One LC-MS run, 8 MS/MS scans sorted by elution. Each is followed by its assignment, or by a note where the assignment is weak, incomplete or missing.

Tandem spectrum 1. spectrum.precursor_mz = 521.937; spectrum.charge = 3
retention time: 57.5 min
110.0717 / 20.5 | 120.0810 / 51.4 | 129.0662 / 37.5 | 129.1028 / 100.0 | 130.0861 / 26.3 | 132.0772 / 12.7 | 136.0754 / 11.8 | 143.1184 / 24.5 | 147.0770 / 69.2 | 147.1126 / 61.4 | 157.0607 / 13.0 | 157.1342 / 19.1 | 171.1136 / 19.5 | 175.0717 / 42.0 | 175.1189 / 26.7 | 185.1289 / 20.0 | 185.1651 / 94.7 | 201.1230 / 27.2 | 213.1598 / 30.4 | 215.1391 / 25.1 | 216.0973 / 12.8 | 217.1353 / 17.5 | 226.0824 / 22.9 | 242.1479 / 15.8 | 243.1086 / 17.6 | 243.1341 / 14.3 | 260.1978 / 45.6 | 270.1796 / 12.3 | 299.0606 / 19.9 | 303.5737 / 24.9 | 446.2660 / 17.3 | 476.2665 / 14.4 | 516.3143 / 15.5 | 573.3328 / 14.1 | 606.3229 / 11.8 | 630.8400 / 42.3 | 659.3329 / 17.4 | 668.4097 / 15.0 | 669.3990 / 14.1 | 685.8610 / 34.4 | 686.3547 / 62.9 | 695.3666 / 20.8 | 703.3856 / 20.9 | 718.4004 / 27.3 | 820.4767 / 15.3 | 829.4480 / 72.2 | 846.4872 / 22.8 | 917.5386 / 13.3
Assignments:
| m/z | ion |
|---|---|
| 147.1126 | y1 +K |
| 260.1978 | y2 +L |
| 476.2665 | y4 +SE |
| 718.4004 | y6 +LE |
| 846.4872 | y7 +K |
| 917.5386 | y8 +A |
| 573.3328 | y10++ +DL |
| 630.8400 | y11++ +D |
| 175.0717 | b2 +SS |
| 129.1028 | y1-H2O |
| 130.0861 | y1-NH3 |
| 685.8610 | y12-H2O++ |
| 686.3547 | y12-NH3++ |
| 157.0607 | b2-H2O |
| 147.0770 | a2 |
Putative IDs:
* SSQDDLAKLESELK isolated at M+1	98%

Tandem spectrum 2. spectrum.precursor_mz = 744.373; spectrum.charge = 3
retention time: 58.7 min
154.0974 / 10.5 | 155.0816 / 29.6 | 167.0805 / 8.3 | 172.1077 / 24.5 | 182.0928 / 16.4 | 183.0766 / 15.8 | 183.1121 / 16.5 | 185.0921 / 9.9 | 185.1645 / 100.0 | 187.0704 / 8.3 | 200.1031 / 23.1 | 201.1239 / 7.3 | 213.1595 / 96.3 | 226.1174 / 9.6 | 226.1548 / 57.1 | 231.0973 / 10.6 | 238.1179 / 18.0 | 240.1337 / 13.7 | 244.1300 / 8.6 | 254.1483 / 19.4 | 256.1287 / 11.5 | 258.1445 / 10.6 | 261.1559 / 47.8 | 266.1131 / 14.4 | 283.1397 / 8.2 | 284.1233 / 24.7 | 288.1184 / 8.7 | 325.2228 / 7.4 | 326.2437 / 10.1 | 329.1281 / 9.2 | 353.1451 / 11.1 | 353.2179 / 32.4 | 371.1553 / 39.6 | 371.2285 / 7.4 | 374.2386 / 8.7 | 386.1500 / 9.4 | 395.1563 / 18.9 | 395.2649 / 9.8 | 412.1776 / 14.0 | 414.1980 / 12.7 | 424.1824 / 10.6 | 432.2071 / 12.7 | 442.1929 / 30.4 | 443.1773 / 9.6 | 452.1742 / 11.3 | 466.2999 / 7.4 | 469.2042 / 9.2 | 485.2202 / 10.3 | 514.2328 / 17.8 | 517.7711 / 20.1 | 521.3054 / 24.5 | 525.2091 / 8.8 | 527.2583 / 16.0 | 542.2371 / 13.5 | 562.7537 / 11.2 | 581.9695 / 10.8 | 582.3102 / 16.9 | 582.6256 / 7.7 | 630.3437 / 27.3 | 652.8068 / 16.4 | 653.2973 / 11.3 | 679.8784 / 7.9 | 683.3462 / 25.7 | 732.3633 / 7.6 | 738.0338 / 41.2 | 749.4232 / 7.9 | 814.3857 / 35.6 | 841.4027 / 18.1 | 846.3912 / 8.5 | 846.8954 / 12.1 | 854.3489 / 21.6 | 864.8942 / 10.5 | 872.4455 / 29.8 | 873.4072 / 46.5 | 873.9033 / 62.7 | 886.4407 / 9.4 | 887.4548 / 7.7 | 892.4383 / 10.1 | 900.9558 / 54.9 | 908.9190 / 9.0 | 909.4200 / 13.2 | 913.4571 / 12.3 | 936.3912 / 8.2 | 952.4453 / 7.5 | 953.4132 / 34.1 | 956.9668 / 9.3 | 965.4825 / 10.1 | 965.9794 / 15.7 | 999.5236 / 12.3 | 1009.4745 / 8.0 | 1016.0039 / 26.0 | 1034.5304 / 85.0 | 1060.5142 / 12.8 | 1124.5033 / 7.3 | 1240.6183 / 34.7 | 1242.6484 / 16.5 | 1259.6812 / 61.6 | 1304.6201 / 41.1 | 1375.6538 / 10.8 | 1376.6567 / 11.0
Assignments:
| m/z | ion |
|---|---|
| 261.1559 | y2 +NK |
| 374.2386 | y3 +I |
| 521.3054 | y4 +F |
| 749.4232 | y6 +LD |
| 1034.5304 | y9 +PGM |
| 517.7711 | y9++ |
| 1259.6812 | y11 +PK |
| 630.3437 | y11++ |
| 679.8784 | y12++ +V |
| 872.4455 | y15++ +PC[Propionamide]N |
| 900.9558 | y16++ +G |
| 965.4825 | y17++ +E |
| 1016.0039 | y18++ +T |
| 200.1031 | b2 +QA |
| 244.1300 | y2-NH3 |
| 1242.6484 | y11-NH3 |
| 892.4383 | y16-NH3++ |
| 956.9668 | y17-NH3++ |
| 182.0928 | b2-H2O |
| 183.0766 | b2-NH3 |
| 283.1397 | b3-H2O |
| 284.1233 | b3-NH3 |
| 412.1776 | b4-H2O |
| 469.2042 | b5-H2O |
| 854.3489 | b8-H2O |
| 953.4132 | b9-H2O |
| 846.3912 | b16-H2O++ |
| 846.8954 | b16-NH3++ |
| 172.1077 | a2 |
| 738.0338 | prec-H2O+++ |
| 288.1184 | internal TEG |
| 325.2228 | internal VPK |
| 329.1281 | internal GPC[Propionamide] |
| 386.1500 | internal PC[Propionamide]N |
| 485.2202 | internal PC[Propionamide]NV |
| 514.2328 | internal PGMLD |
| 965.9794 | y17++ isotope |
Putative IDs:
* QATEGPC[Propionamide]NVPKPGMLDFINK isolated at M+1	99%

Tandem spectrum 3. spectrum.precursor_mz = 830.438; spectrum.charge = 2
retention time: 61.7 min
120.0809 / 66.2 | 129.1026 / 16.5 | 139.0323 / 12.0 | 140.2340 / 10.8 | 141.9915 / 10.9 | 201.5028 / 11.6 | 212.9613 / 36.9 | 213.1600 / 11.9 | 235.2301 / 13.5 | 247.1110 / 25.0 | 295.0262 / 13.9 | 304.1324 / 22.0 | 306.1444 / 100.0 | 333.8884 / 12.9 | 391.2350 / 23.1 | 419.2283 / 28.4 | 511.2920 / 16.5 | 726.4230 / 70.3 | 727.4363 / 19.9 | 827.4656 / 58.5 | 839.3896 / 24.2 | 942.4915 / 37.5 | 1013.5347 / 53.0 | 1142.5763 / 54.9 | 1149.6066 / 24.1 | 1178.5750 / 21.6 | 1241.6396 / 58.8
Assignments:
| m/z | ion |
|---|---|
| 726.4230 | y7 |
| 827.4656 | y8 +T |
| 942.4915 | y9 +D |
| 1013.5347 | y10 +A |
| 1142.5763 | y11 +E |
| 1241.6396 | y12 +V |
| 306.1444 | b3 +TGF |
| 419.2283 | b4 +I |
| 391.2350 | a4 |
| 213.1600 | internal IV |
| 120.0809 | imm(F) |
Putative IDs:
* TGFIVEADTPGVQIGR	90%

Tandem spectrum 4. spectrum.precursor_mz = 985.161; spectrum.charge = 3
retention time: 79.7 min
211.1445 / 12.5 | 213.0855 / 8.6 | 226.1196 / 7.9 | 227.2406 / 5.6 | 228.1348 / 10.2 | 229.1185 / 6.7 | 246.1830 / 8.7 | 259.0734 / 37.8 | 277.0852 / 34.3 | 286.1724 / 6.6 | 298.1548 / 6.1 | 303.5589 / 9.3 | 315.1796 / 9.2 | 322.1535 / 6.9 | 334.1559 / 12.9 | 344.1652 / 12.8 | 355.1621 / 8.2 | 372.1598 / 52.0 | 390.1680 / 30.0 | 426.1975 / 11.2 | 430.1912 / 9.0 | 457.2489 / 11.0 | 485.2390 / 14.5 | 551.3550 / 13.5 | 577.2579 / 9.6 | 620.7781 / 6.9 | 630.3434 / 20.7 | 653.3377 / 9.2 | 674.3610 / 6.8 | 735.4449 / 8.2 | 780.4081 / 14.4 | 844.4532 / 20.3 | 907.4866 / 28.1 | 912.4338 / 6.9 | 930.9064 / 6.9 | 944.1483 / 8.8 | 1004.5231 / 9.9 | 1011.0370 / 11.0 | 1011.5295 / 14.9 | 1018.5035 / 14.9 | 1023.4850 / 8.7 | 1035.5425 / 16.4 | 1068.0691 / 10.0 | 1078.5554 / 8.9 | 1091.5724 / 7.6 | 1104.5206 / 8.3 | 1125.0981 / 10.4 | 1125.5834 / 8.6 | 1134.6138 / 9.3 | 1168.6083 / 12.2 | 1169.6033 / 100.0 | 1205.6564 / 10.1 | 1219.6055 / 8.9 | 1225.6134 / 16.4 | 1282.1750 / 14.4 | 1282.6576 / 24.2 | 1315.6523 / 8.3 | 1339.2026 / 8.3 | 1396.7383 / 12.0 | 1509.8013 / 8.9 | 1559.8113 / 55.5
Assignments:
| m/z | ion |
|---|---|
| 246.1830 | y2 +VK |
| 735.4449 | y7 |
| 907.4866 | y9 +GD |
| 1035.5425 | y10 +Q |
| 1134.6138 | y11 +V |
| 1205.6564 | y12 +A |
| 1559.8113 | y15 +PQE |
| 780.4081 | y15++ |
| 844.4532 | y16++ +K |
| 1011.0370 | y18++ +FW |
| 1125.0981 | y20++ +DI |
| 1168.6083 | y21++ +S |
| 1282.6576 | y23++ +IN[Deamidated] |
| 1339.2026 | y24++ +L |
| 277.0852 | b2 +EM[Oxidation] |
| 390.1680 | b3 +L |
| 1018.5035 | y10-NH3 |
| 213.0855 | b2-CH4SO |
| 259.0734 | b2-H2O |
| 372.1598 | b3-H2O |
| 485.2390 | b4-H2O |
| 226.1196 | internal PQ |
| 228.1348 | internal VQ |
| 229.1185 | internal IN[Deamidated] |
| 315.1796 | internal WK |
| 334.1559 | internal FW |
| 355.1621 | internal PQE |
| 426.1975 | internal PQEA |
Putative IDs:
* EM[Oxidation]LIN[Deamidated]SDIFWKPQEAVQGDVGSFVVK	60%
* EM[Oxidation]LINSDIFWKPQEAVQGDVGSFVVK isolated at M+1	30%

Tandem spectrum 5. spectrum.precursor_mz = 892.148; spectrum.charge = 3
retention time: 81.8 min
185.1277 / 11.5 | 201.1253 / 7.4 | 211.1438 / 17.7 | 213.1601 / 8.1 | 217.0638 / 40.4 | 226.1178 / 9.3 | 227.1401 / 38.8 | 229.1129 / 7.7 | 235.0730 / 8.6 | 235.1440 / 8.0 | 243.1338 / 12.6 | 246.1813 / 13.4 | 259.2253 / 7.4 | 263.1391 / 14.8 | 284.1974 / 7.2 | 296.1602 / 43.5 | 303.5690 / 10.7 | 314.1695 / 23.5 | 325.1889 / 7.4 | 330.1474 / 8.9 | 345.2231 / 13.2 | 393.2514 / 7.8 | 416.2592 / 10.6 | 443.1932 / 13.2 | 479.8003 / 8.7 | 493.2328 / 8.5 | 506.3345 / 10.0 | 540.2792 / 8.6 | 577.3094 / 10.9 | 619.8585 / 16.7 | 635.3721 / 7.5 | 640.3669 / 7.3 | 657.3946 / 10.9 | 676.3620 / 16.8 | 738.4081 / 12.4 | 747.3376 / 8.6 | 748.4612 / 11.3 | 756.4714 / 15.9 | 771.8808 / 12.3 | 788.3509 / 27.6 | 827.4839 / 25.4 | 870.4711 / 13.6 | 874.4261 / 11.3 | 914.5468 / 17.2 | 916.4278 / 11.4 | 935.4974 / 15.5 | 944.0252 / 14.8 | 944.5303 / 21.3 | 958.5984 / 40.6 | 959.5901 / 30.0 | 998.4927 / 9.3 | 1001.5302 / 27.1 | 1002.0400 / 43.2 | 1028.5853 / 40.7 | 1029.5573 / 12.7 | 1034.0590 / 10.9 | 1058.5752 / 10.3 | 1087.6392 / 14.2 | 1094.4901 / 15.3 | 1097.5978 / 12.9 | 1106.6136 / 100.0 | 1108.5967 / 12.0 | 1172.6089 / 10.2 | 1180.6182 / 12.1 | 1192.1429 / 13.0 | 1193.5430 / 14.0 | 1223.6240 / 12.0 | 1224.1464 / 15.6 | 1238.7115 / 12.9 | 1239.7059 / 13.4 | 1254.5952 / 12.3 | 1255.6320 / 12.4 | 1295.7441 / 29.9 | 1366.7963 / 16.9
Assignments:
| m/z | ion |
|---|---|
| 345.2231 | y3 +GLR |
| 416.2592 | y4 +A |
| 657.3946 | y6 +QL |
| 756.4714 | y7 +V |
| 914.5468 | y9 +SA |
| 1028.5853 | y10 +N |
| 1238.7115 | y12 +PL |
| 619.8585 | y12++ |
| 1295.7441 | y13 +G |
| 1366.7963 | y14 +A |
| 263.1391 | b2 +VY |
| 577.3094 | b5 +VSQ |
| 676.3620 | b6 +V |
| 1094.4901 | b9 +C[Propionamide]ED |
| 1193.5430 | b10 +V |
| 640.3669 | y6-NH3 |
| 235.1440 | a2 |
| 226.1178 | internal AGP |
| 284.1974 | internal VIA |
| 325.1889 | internal PLN |
| 1239.7059 | y12 isotope |
Putative IDs:
* VYVSQVC[Propionamide]EDVIAGPLNSAVQLAGLR isolated at M+2	99%

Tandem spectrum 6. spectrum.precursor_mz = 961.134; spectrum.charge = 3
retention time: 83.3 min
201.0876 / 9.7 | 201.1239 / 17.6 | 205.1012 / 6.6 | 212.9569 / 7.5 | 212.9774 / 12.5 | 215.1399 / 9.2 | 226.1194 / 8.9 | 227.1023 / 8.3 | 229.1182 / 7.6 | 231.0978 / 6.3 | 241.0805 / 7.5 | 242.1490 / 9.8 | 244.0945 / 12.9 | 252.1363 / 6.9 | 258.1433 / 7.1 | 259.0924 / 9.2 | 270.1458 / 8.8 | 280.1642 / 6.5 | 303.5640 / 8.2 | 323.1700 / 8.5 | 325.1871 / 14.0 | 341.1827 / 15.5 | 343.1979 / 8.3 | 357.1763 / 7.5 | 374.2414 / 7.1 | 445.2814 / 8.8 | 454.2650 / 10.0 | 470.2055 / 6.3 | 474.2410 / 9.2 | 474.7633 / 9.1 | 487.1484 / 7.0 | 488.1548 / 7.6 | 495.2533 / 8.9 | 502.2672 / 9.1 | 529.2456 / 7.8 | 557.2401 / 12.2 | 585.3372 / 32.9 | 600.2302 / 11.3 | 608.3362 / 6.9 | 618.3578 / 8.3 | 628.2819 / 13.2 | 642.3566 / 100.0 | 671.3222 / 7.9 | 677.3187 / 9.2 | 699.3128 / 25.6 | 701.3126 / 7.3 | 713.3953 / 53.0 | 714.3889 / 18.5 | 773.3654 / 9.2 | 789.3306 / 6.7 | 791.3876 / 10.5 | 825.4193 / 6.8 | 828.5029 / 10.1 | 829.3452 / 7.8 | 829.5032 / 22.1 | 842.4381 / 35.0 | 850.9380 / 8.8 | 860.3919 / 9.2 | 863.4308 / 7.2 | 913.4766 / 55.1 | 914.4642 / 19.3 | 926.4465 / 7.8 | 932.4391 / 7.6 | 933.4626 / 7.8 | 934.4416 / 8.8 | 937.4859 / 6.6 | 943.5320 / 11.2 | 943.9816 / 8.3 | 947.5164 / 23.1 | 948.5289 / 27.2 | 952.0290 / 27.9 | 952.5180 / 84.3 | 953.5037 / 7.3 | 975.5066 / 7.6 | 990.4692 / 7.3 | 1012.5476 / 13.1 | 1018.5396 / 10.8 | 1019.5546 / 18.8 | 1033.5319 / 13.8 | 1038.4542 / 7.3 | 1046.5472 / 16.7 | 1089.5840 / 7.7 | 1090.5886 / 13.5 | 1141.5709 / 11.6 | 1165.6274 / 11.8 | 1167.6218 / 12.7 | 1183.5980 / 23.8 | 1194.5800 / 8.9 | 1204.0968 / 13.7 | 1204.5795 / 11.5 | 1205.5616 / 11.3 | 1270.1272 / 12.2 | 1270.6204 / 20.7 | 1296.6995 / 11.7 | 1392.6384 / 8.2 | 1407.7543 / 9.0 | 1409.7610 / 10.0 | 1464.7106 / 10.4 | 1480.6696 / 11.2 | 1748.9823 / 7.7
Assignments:
| m/z | ion |
|---|---|
| 585.3372 | y5 |
| 642.3566 | y6 +G |
| 713.3953 | y7 +A |
| 842.4381 | y8 +E |
| 913.4766 | y9 +A |
| 1012.5476 | y10 +V |
| 1141.5709 | y11 +E |
| 1270.6204 | y12 +E |
| 201.1239 | b2 +SL |
| 258.1433 | b3 +G |
| 791.3876 | b8 |
| 825.4193 | y8-NH3 |
| 341.1827 | b4-H2O |
| 529.2456 | b6-H2O |
| 773.3654 | b8-H2O |
| 860.3919 | b9-H2O |
| 1392.6384 | b14-H2O |
| 226.1194 | internal AGP |
Putative IDs:
* SLGTGMMLSSWATSSIEEVAEAGPEAIR isolated at M+1	90%

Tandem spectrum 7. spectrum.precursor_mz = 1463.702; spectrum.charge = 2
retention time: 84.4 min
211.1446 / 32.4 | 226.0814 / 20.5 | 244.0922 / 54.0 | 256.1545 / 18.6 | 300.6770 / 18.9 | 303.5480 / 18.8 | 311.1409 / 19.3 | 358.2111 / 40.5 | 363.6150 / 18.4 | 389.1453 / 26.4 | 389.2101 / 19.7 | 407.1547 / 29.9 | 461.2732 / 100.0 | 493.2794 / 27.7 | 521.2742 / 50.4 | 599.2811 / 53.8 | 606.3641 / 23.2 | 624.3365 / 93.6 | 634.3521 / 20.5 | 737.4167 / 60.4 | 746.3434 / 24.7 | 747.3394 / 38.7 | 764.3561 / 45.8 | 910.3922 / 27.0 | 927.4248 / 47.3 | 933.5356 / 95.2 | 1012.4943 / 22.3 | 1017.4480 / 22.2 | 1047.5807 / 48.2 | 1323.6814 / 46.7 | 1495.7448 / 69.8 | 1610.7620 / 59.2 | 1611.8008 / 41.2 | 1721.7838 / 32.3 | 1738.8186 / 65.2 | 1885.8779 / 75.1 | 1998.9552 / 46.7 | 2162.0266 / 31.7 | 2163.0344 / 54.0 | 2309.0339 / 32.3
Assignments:
| m/z | ion |
|---|---|
| 461.2732 | y5 |
| 624.3365 | y6 +Y |
| 737.4167 | y7 +L |
| 933.5356 | y9 +PV |
| 1047.5807 | y10 +N |
| 1323.6814 | y12 +FE |
| 1495.7448 | y14 +GD |
| 1610.7620 | y15 +D |
| 1738.8186 | y16 +Q |
| 1885.8779 | y17 +F |
| 1998.9552 | y18 +L |
| 2162.0266 | y19 +Y |
| 244.0922 | b2 +EN |
| 407.1547 | b3 +Y |
| 764.3561 | b6 +PIF |
| 927.4248 | b7 +Y |
| 1721.7838 | y16-NH3 |
| 226.0814 | b2-H2O |
| 389.1453 | b3-H2O |
| 599.2811 | b5-H2O |
| 746.3434 | b6-H2O |
| 747.3394 | b6-NH3 |
| 910.3922 | b7-NH3 |
| 211.1446 | internal PI |
| 358.2111 | internal PIF |
| 521.2742 | internal YPIF |
| 2163.0344 | y19 isotope |
Putative IDs:
* ENYPIFYLFQDGDFENPVLYSGAVK isolated at M+1	99%

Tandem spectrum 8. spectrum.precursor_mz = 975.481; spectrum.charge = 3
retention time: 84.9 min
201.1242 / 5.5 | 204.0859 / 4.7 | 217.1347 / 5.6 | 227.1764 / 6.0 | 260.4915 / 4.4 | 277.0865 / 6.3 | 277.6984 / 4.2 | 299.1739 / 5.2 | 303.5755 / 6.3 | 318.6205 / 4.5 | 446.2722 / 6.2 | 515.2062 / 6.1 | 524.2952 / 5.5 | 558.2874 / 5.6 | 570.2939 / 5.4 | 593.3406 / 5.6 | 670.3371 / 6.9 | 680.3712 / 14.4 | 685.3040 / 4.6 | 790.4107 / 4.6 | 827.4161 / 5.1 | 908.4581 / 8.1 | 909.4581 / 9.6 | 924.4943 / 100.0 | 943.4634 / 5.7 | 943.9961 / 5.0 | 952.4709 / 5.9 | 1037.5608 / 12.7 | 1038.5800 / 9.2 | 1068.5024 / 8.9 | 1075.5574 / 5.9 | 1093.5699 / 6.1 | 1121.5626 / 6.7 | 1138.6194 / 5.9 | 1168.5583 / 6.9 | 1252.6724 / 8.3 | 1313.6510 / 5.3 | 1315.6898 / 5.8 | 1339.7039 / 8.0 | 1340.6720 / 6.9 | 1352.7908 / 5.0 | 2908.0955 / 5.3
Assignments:
| m/z | ion |
|---|---|
| 446.2722 | y4 |
| 593.3406 | y5 +F |
| 680.3712 | y6 +S |
| 924.4943 | y8 +PF |
| 1037.5608 | y9 +L |
| 1138.6194 | y10 +T |
| 1252.6724 | y11 +N |
| 1339.7039 | y12 +S |
| 570.2939 | b6 |
| 685.3040 | b7 +D |
| 1168.5583 | y20-H2O++ |
| 943.4634 | b9-H2O |
| 201.1242 | internal LS |
| 227.1764 | internal IL |
| 277.0865 | internal M[Oxidation]E |
Putative IDs:
* AVN[Deamidated]GNLDYILSFM[Oxidation]ESNTLPFSFASLR isolated at M+1	75%
* AVNGN[Deamidated]LDYILSFM[Oxidation]ESNTLPFSFASLR isolated at M+1	15%

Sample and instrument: The analysed material came from Bos taurus. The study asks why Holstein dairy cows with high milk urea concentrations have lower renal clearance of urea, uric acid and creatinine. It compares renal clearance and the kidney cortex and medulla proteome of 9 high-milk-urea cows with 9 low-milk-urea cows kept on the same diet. Conditions of this sample: strain: German Holstein; material: kidney cortex and medulla; medium: total mixed ration, 15% crude protein. The peptides come from proteins digested with trypsin. Spectrometer: Q Exactive HF.